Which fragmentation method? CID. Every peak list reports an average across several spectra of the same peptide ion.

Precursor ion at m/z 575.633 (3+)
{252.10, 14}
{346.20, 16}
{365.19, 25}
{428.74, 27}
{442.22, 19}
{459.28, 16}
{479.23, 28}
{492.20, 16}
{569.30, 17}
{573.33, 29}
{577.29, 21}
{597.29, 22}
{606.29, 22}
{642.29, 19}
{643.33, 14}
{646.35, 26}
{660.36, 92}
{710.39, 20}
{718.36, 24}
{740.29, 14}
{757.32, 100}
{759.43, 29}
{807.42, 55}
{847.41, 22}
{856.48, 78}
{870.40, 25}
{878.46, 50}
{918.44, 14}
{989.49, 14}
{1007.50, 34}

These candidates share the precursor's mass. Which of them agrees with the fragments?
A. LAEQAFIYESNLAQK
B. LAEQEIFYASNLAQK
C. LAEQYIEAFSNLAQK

C: LAEQYIEAFSNLAQK.

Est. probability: 99%
Ion assignments: 346.20 (y3+); 442.22 (b4+); 459.28 (y4+); 492.20 (internal-AEQY); 573.33 (y5+); 643.33 (y6-NH3+); 660.36 (y6+); 718.36 (b6+); 807.42 (y7+); 847.41 (b7+); 878.46 (y8+); 918.44 (b8+); 989.49 (y9-H2O+); 1007.50 (y9+)